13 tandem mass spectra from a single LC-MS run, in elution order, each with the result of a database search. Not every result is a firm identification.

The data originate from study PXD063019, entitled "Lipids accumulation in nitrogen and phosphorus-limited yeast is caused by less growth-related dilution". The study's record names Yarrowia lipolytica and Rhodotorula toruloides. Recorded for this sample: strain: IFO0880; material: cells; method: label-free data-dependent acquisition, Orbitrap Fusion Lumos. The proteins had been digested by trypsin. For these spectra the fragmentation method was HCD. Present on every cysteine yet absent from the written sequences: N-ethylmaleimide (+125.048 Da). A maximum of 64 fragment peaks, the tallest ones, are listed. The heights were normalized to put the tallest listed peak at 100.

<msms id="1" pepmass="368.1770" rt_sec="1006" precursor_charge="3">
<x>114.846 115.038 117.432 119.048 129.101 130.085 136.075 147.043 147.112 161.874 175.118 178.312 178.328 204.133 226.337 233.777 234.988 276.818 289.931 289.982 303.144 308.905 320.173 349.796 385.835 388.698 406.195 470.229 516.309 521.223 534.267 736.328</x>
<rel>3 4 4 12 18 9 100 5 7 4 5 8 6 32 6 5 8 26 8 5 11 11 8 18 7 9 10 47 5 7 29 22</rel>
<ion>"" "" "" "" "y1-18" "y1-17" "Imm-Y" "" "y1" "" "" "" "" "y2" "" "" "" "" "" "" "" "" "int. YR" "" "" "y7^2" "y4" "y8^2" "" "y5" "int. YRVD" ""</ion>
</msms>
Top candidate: YYRVDSDGK (prob. 95%)

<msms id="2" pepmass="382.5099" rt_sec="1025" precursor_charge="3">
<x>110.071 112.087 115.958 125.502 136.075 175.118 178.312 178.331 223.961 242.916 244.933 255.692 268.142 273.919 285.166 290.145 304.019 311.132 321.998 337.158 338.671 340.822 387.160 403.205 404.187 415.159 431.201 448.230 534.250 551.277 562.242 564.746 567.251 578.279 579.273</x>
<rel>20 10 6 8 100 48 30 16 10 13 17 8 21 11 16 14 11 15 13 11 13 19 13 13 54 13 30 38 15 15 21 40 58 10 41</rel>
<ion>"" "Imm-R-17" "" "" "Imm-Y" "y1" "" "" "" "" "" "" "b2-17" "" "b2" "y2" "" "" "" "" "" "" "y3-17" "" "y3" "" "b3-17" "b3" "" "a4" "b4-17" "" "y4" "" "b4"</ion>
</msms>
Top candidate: QRYMYNDR (prob. 95%)

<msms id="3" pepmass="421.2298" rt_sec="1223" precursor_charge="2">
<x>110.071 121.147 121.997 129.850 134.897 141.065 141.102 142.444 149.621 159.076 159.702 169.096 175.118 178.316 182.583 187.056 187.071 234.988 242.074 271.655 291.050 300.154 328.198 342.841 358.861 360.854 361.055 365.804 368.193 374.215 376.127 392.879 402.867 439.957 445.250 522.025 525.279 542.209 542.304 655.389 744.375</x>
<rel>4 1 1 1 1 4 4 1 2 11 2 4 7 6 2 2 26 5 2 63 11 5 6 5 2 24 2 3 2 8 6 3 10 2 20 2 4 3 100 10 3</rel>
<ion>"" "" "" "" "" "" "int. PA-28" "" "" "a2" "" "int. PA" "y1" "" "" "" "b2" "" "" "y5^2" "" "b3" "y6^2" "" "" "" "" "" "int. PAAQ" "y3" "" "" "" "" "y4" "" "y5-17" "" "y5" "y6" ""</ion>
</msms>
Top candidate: GELPAAQR (prob. 90%)

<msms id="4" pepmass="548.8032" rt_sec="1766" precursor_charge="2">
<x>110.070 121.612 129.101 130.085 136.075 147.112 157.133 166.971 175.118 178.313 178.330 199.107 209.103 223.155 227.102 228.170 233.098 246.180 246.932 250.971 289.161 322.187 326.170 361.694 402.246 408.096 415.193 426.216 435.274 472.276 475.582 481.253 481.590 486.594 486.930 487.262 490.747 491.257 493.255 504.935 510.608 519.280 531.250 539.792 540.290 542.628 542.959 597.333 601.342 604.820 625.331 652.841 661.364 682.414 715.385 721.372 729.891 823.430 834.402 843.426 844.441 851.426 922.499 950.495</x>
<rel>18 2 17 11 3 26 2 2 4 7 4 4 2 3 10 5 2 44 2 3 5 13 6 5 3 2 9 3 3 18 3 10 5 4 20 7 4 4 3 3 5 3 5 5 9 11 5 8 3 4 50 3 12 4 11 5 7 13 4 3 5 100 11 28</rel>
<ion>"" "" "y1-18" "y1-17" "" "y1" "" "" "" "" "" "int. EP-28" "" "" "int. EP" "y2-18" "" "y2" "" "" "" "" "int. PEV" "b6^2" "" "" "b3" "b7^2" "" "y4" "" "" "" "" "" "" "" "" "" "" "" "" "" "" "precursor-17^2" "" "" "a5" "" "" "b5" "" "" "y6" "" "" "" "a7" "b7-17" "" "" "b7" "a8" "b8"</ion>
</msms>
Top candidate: REEPLPEVK (prob. 70%)

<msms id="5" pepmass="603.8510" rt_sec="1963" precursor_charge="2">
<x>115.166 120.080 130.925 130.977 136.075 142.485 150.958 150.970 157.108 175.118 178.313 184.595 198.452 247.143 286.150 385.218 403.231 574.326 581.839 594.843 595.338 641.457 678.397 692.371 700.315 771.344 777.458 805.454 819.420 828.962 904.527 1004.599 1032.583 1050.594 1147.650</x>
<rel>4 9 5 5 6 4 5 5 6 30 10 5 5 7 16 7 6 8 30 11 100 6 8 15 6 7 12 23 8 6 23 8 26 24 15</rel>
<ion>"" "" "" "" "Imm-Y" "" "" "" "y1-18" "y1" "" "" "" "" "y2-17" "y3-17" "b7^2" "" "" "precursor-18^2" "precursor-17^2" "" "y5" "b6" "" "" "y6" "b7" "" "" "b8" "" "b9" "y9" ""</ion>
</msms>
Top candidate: RATTVYLVQR (prob. 99%)

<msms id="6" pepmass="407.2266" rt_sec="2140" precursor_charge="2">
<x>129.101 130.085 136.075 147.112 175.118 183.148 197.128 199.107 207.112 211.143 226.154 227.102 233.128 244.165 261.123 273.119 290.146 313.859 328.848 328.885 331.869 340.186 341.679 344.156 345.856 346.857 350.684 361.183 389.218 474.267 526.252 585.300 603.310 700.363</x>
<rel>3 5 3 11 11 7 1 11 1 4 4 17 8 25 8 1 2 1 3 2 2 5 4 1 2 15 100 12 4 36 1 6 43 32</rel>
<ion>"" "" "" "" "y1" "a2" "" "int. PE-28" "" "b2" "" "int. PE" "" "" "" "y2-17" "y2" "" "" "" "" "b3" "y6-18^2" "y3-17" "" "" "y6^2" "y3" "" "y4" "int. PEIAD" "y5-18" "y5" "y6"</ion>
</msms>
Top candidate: LPEIADR (prob. 95%)

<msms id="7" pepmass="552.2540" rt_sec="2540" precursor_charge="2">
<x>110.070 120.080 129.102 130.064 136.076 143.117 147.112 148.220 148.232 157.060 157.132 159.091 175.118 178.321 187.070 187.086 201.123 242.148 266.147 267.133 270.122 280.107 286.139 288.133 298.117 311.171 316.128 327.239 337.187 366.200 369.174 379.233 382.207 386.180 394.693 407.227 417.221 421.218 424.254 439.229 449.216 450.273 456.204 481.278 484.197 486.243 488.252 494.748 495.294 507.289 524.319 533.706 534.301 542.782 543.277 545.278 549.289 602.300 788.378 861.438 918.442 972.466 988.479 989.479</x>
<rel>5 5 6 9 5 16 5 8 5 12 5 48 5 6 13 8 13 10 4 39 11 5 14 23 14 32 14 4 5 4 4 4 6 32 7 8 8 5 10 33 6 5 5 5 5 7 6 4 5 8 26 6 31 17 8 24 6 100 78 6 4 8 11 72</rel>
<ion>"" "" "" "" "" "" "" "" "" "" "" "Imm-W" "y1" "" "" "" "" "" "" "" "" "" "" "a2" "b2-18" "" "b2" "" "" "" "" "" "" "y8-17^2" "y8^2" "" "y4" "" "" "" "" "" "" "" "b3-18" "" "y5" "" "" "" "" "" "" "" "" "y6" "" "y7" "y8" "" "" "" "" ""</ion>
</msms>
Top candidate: EWWGGANGAR (prob. 98%)

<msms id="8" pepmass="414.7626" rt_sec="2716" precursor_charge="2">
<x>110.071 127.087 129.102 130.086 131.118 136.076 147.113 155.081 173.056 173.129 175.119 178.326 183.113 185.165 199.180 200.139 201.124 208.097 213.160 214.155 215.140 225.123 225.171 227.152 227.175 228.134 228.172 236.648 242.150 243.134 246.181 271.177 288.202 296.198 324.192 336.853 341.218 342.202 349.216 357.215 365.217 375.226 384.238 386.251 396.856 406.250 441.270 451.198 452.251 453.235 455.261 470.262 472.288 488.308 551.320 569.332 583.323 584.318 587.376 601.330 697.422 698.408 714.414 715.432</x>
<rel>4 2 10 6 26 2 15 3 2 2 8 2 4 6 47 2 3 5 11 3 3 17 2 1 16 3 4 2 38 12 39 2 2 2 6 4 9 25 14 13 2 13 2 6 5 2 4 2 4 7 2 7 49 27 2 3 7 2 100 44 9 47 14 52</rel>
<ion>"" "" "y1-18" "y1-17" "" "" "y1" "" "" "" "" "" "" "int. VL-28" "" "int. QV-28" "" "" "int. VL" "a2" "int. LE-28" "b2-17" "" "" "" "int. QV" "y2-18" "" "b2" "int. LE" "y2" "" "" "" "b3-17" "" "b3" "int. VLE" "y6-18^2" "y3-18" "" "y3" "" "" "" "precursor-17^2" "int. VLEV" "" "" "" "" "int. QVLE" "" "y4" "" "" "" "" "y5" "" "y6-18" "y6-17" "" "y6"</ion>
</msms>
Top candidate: IQVLEVK (prob. 95%)

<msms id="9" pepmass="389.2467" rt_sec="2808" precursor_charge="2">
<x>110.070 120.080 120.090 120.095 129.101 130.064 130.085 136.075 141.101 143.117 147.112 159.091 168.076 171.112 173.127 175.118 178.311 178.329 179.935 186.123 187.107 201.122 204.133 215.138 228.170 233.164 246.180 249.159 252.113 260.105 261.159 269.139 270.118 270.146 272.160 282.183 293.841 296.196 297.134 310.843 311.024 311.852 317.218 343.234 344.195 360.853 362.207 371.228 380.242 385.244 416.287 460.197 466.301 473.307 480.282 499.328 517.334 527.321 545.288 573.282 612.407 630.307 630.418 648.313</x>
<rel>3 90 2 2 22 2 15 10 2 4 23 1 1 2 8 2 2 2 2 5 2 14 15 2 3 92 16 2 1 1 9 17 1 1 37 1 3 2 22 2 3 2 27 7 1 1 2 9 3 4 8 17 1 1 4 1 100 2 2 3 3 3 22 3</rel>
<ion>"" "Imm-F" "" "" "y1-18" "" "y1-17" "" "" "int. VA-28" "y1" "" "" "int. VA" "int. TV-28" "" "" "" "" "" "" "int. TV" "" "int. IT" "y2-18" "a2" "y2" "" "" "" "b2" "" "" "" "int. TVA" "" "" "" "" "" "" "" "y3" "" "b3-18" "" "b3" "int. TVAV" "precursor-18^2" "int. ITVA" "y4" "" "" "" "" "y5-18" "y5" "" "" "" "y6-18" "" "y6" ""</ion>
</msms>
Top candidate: FITVAVK (prob. 95%)

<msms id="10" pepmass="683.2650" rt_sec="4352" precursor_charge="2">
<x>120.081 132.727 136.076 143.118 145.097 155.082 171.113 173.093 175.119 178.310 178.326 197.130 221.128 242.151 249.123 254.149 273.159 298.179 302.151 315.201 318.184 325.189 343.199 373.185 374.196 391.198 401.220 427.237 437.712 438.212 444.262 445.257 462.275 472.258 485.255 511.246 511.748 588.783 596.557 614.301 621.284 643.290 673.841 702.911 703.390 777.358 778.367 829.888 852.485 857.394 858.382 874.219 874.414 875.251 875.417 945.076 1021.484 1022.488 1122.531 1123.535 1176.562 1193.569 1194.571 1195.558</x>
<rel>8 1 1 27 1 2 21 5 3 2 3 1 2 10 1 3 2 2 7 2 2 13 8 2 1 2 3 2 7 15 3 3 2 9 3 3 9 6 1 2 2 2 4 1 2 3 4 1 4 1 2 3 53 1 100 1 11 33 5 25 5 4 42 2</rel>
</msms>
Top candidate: no confident match
Several fragments fit a peptide of similar m/z: AVATFPYEYFR (2+, m/z 682.34): b2 171.11, y1 175.12, b3 242.15, b4 343.20, y5 777.36, y6 874.41, y7 1021.48, y8 1122.53, y9 1193.57

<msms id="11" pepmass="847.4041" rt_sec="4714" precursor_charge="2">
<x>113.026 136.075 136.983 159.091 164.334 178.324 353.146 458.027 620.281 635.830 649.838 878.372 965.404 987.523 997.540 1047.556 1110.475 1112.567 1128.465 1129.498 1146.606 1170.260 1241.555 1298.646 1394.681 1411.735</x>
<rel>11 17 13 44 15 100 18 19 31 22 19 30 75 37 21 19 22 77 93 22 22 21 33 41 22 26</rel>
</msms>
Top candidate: no reliable match

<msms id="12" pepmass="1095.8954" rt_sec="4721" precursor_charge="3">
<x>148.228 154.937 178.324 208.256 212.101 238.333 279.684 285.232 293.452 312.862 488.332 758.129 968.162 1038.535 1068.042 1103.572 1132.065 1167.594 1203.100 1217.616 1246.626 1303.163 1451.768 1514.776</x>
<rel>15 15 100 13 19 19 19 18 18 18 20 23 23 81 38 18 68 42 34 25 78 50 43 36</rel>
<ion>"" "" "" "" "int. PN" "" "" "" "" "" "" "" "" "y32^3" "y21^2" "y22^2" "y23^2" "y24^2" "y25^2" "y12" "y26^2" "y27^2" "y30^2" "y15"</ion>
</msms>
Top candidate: TAPNPSLLSAAGAGEFTVSPSLAAHNGTTVTAFK (prob. 90%)

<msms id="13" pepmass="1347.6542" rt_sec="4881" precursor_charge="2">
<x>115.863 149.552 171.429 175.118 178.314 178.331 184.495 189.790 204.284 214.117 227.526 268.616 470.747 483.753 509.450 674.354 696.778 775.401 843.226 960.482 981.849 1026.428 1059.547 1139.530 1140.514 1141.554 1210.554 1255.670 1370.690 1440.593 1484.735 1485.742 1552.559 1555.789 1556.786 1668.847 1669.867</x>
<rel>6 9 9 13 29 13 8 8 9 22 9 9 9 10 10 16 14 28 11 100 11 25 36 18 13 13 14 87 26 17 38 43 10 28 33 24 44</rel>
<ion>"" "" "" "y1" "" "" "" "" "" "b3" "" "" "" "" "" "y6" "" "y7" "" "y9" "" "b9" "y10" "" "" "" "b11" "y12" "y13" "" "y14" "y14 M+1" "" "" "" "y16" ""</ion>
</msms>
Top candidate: AAALSCCGVLANDPVVGQTSNNAIR (prob. 90%)